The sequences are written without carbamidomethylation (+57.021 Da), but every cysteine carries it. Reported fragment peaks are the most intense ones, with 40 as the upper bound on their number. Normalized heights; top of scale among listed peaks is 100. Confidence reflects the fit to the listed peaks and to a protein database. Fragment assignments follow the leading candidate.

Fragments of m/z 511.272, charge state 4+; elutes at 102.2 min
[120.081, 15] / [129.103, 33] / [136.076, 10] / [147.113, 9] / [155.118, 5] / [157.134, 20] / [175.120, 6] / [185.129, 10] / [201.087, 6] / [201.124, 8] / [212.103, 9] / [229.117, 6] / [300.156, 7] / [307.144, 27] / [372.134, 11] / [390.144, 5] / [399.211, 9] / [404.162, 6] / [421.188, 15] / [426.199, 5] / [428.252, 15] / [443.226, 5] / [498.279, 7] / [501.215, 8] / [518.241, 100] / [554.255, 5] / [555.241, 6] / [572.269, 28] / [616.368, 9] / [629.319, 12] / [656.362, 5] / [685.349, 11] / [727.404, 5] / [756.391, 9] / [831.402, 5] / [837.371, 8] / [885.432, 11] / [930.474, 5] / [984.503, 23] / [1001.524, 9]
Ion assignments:
y1 147.113
y2 307.144
y3 421.188
y4 518.241
y7 831.402
y8 930.474
b4 443.226
b5 572.269
b6 685.349
b7 756.391
b8 885.432
b9 984.503
y1-18 129.103
y3-17 404.162
y4-17 501.215
b4-17 426.199
b5-18 554.255
b5-17 555.241
internal-LA-28 157.134
internal-LA 185.129
internal-AE 201.087
internal-EV-28 201.124
internal-PN 212.103
internal-EV 229.117
internal-AEV 300.156
internal-PNC 372.134
internal-AEVK 428.252
Proposed peptide: KGEQELAEVKVEAIPNCK
Reliability: 99%
Other contenders: none in contention
Calculated monoisotopic mass: 2041.0514 Da | Bonds covered: 12 of 17 | Order taken from the database: K1-Q4, E12-I14

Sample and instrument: Species of origin: Homo sapiens. Recorded for this sample: strain: HEK293T; material: cells; method: Q Exactive, data-dependent MS/MS. Enzymatic digestion was performed using trypsin. How were the ions fragmented? By HCD.